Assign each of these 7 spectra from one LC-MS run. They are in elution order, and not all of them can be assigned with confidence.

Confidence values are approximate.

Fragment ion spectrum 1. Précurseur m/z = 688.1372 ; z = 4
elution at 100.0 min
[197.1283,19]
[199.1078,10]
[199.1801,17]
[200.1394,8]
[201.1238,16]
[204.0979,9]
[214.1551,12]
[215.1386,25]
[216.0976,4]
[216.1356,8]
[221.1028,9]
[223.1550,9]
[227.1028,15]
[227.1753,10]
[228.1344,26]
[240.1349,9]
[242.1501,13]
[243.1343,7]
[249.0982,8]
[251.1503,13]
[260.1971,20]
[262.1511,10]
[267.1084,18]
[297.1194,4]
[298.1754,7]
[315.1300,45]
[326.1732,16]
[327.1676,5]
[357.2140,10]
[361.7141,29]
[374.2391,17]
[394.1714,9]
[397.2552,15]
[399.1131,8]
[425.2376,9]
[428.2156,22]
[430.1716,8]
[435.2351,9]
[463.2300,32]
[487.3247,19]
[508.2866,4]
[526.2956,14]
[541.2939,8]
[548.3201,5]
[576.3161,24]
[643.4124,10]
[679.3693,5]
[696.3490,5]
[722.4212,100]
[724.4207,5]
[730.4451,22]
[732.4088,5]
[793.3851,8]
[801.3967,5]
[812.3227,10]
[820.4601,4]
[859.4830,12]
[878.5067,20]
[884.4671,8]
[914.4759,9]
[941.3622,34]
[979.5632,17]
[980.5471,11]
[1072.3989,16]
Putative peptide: DAQLITVDEKLDITTLTGVPVEHIK via the M+1 peak
ID confidence: 90%
Other possibilities: none
Molecular formula: C122H206N30O41
Bonds covered: 10 of 24
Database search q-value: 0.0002
Protein's organism: Felis catus
Peak annotations: [(722.4212, "y6"), (315.1300, "b3"), (463.2300, "int(PVEH)"), (361.7141, "y6²⁺"), (576.3161, "int(PVEHI)"), (428.2156, "b4"), (878.5067, "y8"), (260.1971, "y2"), (979.5632, "y9"), (326.1732, "int(PVE)"), (397.2552, "y3"), (526.2956, "y4"), (357.2140, "int(KLD)"), (425.2376, "int(VPVE)"), (541.2939, "b5"), (297.1194, "b3-H2O"), (508.2866, "y14³⁺")]

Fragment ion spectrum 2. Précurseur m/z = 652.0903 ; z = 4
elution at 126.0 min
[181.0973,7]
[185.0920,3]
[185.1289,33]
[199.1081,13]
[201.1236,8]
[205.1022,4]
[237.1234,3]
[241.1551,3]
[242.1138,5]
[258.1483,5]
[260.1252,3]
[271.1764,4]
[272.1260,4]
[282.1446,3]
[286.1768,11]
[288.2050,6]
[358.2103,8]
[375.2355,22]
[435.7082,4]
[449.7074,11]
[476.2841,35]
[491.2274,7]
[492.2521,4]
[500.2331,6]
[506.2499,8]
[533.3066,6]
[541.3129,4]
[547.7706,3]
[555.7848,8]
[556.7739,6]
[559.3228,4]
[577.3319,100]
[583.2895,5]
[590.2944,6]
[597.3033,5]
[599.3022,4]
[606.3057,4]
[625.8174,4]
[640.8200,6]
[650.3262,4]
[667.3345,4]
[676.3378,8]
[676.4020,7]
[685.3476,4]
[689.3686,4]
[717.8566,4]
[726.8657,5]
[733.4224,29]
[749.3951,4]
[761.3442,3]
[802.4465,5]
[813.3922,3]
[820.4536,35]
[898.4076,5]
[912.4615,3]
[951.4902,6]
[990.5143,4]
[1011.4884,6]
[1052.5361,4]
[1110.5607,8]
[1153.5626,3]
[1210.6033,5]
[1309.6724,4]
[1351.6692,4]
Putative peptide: LAAPSYGDLN(deam)HLVSLTMSGVTTSLR via the M+1 peak
ID confidence: 60%
Other possibilities: LAAPSYGDLNHLVSLTMSGVTTSLR via the M+2 peak - 25%
Protein's organism: Felis catus
Peak annotations under the best match: [(577.3319, "y5"), (820.4536, "y8"), (476.2841, "y4"), (185.1289, "b2"), (733.4224, "y7"), (375.2355, "y3"), (201.1236, "int(SL)"), (358.2103, "y3-NH3"), (676.4020, "y6"), (951.4902, "y9"), (288.2050, "y2"), (1210.6033, "y23²⁺"), (802.4465, "y8-H2O"), (559.3228, "y5-H2O"), (1052.5361, "y10"), (271.1764, "y2-NH3"), (185.0920, "int(PS)")]

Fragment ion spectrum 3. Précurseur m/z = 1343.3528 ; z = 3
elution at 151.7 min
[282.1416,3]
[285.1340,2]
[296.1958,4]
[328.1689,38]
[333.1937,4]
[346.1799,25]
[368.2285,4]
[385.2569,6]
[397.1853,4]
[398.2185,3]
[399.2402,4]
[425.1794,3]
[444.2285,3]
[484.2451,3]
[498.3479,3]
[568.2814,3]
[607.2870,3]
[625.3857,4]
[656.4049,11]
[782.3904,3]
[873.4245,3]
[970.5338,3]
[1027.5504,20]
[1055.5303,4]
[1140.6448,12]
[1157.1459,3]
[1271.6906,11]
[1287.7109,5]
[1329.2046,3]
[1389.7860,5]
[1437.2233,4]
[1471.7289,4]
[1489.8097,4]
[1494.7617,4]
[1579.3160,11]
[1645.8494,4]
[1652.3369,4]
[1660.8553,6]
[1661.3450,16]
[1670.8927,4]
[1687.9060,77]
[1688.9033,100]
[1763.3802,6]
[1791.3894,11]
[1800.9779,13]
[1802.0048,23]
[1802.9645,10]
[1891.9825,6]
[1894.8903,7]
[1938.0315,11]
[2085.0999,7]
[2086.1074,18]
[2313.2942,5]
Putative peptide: MLTVGGFYGLDESDLDKVFHLPTTTFIGGQESALPLR via the M+3 peak
ID confidence: 90%
Other possibilities: none
Molecular formula: C183H282N44O56S
Bonds covered: 13 of 36
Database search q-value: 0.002
Protein's organism: Felis catus
Peak annotations: [(1688.9033, "y16 isotope"), (1687.9060, "y16"), (328.1689, "b3-H2O"), (346.1799, "b3"), (1027.5504, "y10"), (2086.1074, "y19 isotope"), (1800.9779, "y17"), (1140.6448, "y11"), (1938.0315, "y18"), (656.4049, "y6"), (2085.0999, "y19"), (385.2569, "y3"), (1287.7109, "y12"), (1670.8927, "y16-NH3"), (368.2285, "y3-NH3"), (1489.8097, "y14"), (498.3479, "y4"), (970.5338, "y9"), (398.2185, "int(FHL)"), (425.1794, "int(GGFY)"), (285.1340, "int(FH)")]

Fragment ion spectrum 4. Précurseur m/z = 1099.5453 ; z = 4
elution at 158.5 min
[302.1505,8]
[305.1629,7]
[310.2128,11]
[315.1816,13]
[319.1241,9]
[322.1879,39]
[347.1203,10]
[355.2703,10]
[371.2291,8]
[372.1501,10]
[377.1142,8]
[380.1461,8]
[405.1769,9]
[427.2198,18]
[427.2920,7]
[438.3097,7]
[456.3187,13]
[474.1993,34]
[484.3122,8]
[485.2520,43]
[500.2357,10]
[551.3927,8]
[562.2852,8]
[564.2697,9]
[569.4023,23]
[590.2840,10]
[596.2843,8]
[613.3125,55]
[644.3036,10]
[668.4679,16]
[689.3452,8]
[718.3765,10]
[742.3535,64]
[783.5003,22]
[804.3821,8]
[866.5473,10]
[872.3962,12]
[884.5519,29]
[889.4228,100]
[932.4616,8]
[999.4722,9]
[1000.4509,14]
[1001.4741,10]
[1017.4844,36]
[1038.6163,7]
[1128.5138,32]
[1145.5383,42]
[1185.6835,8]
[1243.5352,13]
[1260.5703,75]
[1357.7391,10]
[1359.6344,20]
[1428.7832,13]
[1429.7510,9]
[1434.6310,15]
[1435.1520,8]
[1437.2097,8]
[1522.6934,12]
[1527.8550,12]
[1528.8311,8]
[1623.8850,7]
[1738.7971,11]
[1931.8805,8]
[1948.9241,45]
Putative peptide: LKLTIVDTPGFGDAVNN(deam)SEC(cam)WKPITDYVDQQFEQYFR
ID confidence: 45%
Other possibilities: LKLTIVDTPGFGDAVN(deam)NSEC(cam)WKPITDYVDQQFEQYFR - 35%; LKLTIVDTPGFGDAVNNSEC(cam)WKPITDYVDQQFEQYFR via the M+1 peak - 10%
Protein's organism: Felis catus
Peak annotations under the best match: [(889.4228, "y6"), (1260.5703, "y9"), (742.3535, "y5"), (613.3125, "y4"), (1948.9241, "y15"), (485.2520, "y3"), (1145.5383, "y8"), (322.1879, "y2"), (1017.4844, "y7"), (474.1993, "int(PGFGD)"), (1128.5138, "y8-NH3"), (884.5519, "b8"), (569.4023, "b5"), (783.5003, "b7"), (1359.6344, "y10"), (427.2198, "int(PITD)"), (668.4679, "b6"), (1434.6310, "y22²⁺"), (1000.4509, "y7-NH3"), (1428.7832, "b14"), (315.1816, "int(WK)"), (456.3187, "b4"), (1243.5352, "y9-NH3"), (872.3962, "y6-NH3"), (1527.8550, "b15"), (1522.6934, "y11"), (1738.7971, "y13"), (866.5473, "b8-H2O"), (372.1501, "int(DQQ)"), (1357.7391, "b13"), (355.2703, "b3"), (500.2357, "y7-H2O²⁺"), (347.1203, "int(C(cam)W)"), (590.2840, "int(PITDY)"), (564.2697, "y8-H2O²⁺"), (999.4722, "y7-H2O"), (319.1241, "int(C(cam)W-CO)"), (405.1769, "int(QFE)"), (596.2843, "y4-NH3"), (1437.2097, "b26²⁺"), (377.1142, "int(SEC(cam))"), (302.1505, "int(PGF)"), (551.3927, "b5-H2O"), (1185.6835, "b11"), (380.1461, "int(TDY)"), (1931.8805, "y15-NH3"), (1038.6163, "b10"), (305.1629, "y2-NH3"), (438.3097, "b4-H2O"), (427.2920, "int(LTIV)"), (1623.8850, "b16-H2O")]

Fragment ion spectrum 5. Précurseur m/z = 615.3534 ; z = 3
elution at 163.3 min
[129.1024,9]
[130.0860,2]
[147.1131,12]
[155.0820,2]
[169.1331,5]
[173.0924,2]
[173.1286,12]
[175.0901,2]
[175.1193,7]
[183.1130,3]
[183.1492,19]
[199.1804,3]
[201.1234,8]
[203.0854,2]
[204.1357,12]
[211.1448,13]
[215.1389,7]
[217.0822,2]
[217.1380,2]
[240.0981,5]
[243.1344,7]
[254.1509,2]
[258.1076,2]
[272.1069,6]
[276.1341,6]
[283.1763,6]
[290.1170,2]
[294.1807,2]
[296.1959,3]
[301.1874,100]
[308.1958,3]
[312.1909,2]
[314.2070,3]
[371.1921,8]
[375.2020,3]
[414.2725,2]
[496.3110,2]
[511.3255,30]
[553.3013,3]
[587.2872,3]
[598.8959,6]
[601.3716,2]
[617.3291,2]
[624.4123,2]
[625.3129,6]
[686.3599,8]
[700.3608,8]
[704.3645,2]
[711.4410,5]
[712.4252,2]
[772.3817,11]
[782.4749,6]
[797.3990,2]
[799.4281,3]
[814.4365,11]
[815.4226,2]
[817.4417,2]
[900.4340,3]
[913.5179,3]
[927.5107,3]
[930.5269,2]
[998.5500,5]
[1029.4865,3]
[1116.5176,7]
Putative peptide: LEQFVSILMASIPLPGK via the M+1 peak
ID confidence: 99%
Other possibilities: none
Molecular formula: C86H143N19O23S
Bonds covered: 14 of 16
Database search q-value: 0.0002
Protein's organism: Felis catus
Peak annotations: [(301.1874, "y3"), (511.3255, "y5"), (183.1492, "int(IP-CO)"), (211.1448, "int(IP)"), (173.1286, "int(SI-CO)"), (147.1131, "y1"), (204.1357, "y2"), (129.1024, "y1-H2O"), (371.1921, "b3"), (201.1234, "int(SI)"), (686.3599, "b6-H2O"), (215.1389, "a2"), (243.1344, "b2"), (283.1763, "y3-H2O"), (272.1069, "int(MAS-H2O)"), (782.4749, "y8"), (276.1341, "int(QF)"), (711.4410, "y7"), (240.0981, "int(EQ-H2O)"), (296.1959, "int(SIL-H2O)"), (799.4281, "b7-H2O"), (375.2020, "int(QFV)"), (183.1130, "int(SI-H2O)"), (913.5179, "y9"), (314.2070, "int(SIL)"), (308.1958, "int(PLP)"), (130.0860, "y1-NH3"), (258.1076, "int(EQ)"), (414.2725, "y4"), (203.0854, "int(MA)"), (155.0820, "int(PG)"), (617.3291, "b5"), (704.3645, "b6"), (290.1170, "int(MAS)"), (817.4417, "b7"), (624.4123, "y6"), (930.5269, "b8"), (175.0901, "int(MA-CO)")]

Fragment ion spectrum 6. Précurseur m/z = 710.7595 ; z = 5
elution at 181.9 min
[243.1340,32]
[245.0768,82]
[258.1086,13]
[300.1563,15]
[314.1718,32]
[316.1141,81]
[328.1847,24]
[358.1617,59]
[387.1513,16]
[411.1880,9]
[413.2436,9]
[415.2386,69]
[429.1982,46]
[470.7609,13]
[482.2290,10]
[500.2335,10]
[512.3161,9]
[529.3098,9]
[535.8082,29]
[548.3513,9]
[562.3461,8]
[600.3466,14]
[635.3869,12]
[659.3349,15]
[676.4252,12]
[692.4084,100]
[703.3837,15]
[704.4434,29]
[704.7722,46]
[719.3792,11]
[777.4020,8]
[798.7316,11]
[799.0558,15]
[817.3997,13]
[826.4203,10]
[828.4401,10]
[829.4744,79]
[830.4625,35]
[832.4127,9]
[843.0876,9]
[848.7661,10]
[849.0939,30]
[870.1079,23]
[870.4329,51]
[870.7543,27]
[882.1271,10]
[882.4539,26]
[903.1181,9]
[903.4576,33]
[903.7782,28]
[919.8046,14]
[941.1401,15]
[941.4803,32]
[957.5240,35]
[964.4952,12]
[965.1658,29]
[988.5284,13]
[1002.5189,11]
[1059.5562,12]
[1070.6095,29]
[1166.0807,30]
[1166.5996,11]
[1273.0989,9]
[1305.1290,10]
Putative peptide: DLADELALVDVM(ox)EDKLKGEMMDLQHGSLFLR via the M+2 peak
ID confidence: 80%
Other possibilities: none
Peak annotations: [(692.4084, "y6"), (316.1141, "int(ADE)"), (829.4744, "y7"), (415.2386, "y7²⁺"), (358.1617, "int(DEL)"), (429.1982, "int(LADE)"), (957.5240, "y8"), (903.4576, "y23³⁺ isotope"), (314.1718, "int(ELA)"), (1070.6095, "y9"), (535.8082, "y9²⁺"), (328.1847, "int(LVD)"), (300.1563, "b3"), (817.3997, "y14²⁺"), (470.7609, "y8-NH3²⁺"), (635.3869, "y5"), (1059.5562, "y18²⁺"), (964.4952, "y25³⁺"), (798.7316, "y20³⁺"), (903.1181, "y23³⁺"), (548.3513, "y4")]

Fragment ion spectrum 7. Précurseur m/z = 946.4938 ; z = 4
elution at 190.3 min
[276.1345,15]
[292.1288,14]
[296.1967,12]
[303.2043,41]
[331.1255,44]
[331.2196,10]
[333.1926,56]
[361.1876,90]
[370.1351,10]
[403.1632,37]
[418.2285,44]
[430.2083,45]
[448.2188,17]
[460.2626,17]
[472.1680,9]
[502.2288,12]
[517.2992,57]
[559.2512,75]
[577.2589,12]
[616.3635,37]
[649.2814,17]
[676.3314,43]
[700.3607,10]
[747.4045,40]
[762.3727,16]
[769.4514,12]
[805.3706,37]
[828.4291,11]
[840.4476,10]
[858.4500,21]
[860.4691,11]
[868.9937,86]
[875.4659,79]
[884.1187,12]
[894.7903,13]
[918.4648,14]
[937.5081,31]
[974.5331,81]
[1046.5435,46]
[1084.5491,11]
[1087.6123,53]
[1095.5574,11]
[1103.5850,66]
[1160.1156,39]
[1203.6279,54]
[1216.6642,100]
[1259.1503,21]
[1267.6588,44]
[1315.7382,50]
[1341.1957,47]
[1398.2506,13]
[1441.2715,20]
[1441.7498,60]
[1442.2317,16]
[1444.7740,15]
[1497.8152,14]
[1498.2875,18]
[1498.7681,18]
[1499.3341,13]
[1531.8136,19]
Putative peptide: SITN(deam)DSAVLSLFQSINSMHPQLLELLNQLDERR
ID confidence: 45%
Other possibilities: SITNDSAVLSLFQSINSMHPQLLELLNQLDERR via the M+1 peak - 45%
Protein's organism: Felis catus
Peak annotations under the best match: [(868.9937, "y14²⁺"), (1103.5850, "y18²⁺"), (1203.6279, "y20²⁺"), (1341.1957, "y22²⁺"), (1046.5435, "y17²⁺"), (1267.6588, "y21²⁺"), (1160.1156, "y19²⁺"), (937.5081, "y15²⁺"), (1259.1503, "y21-NH3²⁺"), (1441.2715, "y24²⁺"), (460.2626, "y3"), (1497.8152, "y25²⁺"), (1084.5491, "b11-H2O"), (860.4691, "y14-NH3²⁺"), (331.2196, "y2")]

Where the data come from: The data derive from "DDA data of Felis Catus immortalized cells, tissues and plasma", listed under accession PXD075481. In terms of species, the sample is from Felis catus. Sample conditions: material: brain tissue; health: healthy. Digestion enzyme: trypsin. Mass spectrometer: Q Exactive HF. Fragmentation method: HCD.